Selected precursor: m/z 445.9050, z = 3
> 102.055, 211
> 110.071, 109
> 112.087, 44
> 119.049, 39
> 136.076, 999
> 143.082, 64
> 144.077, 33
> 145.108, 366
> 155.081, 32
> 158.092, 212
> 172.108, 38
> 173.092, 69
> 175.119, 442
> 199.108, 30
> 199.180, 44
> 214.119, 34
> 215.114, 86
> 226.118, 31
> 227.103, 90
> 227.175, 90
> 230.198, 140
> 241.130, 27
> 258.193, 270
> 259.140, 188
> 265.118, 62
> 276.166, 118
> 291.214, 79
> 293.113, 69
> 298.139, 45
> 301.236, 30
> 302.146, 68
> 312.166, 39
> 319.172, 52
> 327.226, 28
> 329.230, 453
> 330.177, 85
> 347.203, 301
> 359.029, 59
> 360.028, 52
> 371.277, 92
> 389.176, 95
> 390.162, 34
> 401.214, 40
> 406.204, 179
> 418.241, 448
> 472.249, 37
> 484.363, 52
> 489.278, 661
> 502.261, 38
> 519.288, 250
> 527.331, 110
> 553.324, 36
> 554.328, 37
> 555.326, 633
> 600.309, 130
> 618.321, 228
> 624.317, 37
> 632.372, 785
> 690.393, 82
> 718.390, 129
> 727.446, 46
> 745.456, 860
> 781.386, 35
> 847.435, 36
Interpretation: [iTRAQ4plex]-LAPEYEAAATR
Confidence: very high, 99%
Alternatives: none found
Calculated mass: 1334.6952 Da | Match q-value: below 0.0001 | Organism: Mus musculus | Neutral mass: 1334.693 Da
Assigned peaks: 102.055 [immonium E]; 112.087 [immonium R-NH3]; 136.076 [immonium Y]; 143.082 [internal-AA]; 145.108 [tag ion]; 155.081 [internal-AT-H2O]; 158.092 [y1-NH3+]; 173.092 [internal-AT]; 175.119 [y1+]; 199.108 [internal-PE-CO]; 214.119 [internal-AAA]; 227.103 [internal-PE]; 230.198 [a1+]; 258.193 [b1+]; 259.140 [y2-NH3+]; 265.118 [internal-EY-CO]; 276.166 [y2+]; 293.113 [internal-EY]; 298.139 [internal-APE]; 301.236 [a2+]; 329.230 [b2+]; 330.177 [y3-NH3+]; 347.203 [y3+]; 401.214 [y4-NH3+]; 418.241 [y4+]; 472.249 [y5-NH3+]; 489.278 [y5+]; 527.331 [a4+]; 555.326 [b4+]; 600.309 [y6-H2O+]; 618.321 [y6+]; 690.393 [a5+]; 718.390 [b5+]; 781.386 [y7+]; 847.435 [b6+]

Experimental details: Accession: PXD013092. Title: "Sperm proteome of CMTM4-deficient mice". organism=Mus musculus. Sample details: material: sperm; itraq mix: Cmtm4 knockout and wild type. Digestion of the proteins employed trypsin. Acquired on Q Exactive.